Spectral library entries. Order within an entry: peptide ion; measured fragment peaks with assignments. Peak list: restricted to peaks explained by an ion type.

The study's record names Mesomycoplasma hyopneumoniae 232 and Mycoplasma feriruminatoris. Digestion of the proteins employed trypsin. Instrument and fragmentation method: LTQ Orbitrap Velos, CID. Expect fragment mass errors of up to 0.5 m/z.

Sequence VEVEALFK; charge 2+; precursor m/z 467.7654
{201.08, 1878} <a2>
{229.05, 2842} <b2>
{294.19, 342} <y2>
{328.16, 280} <b3>
{407.35, 176} <y3>
{478.34, 440} <y4>
{607.35, 1827} <y5>
{608.43, 405} <y5 13C>
{641.35, 173} <b6>
{706.43, 9999} <y6>
{707.40, 2990} <y6 13C>
{788.46, 100} <b7>
{817.54, 319} <y7-H2O>
{835.49, 1108} <y7>
{836.55, 390} <y7 13C>
Est. probability: 0.99

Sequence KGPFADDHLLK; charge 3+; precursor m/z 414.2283
{129.02, 1286} <y1-H2O>
{147.17, 608} <y1>
{255.73, 1588} <y4^2>
{260.13, 638} <y2>
{304.38, 1105} <y5-H2O^2>
{313.26, 6479} <y5^2>
{328.23, 2422} <b9^3>
{373.30, 1411} <y3>
{430.27, 453} <b4>
{434.81, 1808} <b8^2>
{479.97, 785} <y8^2>
{482.54, 994} <b9-H2O^2>
{491.31, 1882} <b9^2>
{510.40, 771} <y4>
{528.12, 3257} <y9^2>
{539.17, 913} <b10-H2O^2 or b10-NH3^2>
{547.94, 3195} <b10^2>
{556.93, 9999} <y10^2>
{599.29, 1075} <b6-NH3>
{616.30, 1883} <b6>
{617.42, 744} <b6 13C>
{625.46, 666} <y5>
{740.41, 1180} <y6>
{741.50, 505} <y6 13C>
{811.46, 1061} <y7>
{812.47, 462} <y7 13C>
{958.57, 523} <y8>
Est. probability: 0.99